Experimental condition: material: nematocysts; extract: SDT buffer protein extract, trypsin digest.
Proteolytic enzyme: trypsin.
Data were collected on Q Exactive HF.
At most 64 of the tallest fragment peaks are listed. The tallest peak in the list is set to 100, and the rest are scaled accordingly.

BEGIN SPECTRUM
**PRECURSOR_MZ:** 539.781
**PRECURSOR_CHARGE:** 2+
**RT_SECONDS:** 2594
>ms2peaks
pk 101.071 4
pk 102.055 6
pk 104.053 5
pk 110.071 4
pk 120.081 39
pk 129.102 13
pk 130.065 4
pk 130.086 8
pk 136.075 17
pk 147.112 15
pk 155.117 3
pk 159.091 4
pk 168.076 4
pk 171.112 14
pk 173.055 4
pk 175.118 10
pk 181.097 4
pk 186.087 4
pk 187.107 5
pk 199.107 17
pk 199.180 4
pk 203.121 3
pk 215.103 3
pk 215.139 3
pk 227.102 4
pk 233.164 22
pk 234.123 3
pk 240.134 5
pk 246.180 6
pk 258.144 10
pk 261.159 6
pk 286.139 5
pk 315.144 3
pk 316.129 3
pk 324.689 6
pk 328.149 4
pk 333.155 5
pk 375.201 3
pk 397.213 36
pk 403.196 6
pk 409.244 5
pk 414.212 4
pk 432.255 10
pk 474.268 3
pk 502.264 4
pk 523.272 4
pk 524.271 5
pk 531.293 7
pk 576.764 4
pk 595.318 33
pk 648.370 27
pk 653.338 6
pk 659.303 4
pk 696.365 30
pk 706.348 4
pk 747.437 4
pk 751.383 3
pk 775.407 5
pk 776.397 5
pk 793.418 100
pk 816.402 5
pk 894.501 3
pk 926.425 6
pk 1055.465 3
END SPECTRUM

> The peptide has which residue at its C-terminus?
That is arginine (R).

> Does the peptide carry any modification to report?
Negative.

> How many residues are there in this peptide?
Length: 10 residues.

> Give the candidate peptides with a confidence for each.
DGIPTYGSLR, very strong, 99%

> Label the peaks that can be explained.
Y immonium: 136.08
internal GI: 171.11
b(2): 173.06
y(1): 175.12
internal PT-H2O: 181.10
internal PT: 199.11
a(3): 258.14
b(3): 286.14
y(7)^2: 397.21
y(4): 432.26
y(5): 595.32
y(6): 696.37
y(7)-H2O: 775.41
y(7)-NH3: 776.40
y(7): 793.42
Likely co-fragmented peptide: QGFVPAAYVK [z=2] - y(1) 147.11, b(2) 186.09, y(2) 246.18, b(3) 333.16, y(3) 409.24, y(6) 648.37, y(7) 747.44, y(8) 894.50